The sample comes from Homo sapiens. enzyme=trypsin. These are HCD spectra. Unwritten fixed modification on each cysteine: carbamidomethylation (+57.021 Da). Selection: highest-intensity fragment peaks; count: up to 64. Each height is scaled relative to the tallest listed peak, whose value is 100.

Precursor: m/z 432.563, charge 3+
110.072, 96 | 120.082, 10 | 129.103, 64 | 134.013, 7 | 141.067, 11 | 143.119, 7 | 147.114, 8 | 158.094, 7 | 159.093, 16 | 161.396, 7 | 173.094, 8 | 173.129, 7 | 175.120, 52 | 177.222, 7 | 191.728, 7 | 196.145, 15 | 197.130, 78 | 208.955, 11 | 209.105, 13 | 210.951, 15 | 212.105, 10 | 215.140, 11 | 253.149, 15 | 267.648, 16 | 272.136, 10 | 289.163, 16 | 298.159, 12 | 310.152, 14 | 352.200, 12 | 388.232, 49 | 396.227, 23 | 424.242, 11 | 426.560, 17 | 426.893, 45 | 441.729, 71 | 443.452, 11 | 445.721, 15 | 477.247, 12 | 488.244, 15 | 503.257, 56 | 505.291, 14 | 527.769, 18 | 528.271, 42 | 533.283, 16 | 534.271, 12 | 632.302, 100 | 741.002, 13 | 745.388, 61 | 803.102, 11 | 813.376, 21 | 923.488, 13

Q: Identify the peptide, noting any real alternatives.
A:
1. QLTAHLQ(deam)DVNR: almost certain, 99%

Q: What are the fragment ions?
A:
immonium H	110.072
y1-NH3	158.094
internal-TA	173.094
y1	175.120
internal-LT-H2O	197.130
internal-AH	209.105
internal-LT	215.140
y2-NH3	272.136
y2	289.163
internal-TAH	310.152
y3	388.232
b4-H2O	396.227
prec-H2O+++	426.560
prec-NH3+++	426.893
y7++	441.729
b8-H2O++	445.721
y8++	477.247
y4	503.257
y9++	527.769
b5-H2O	533.283
b5-NH3	534.271
y5	632.302
y6	745.388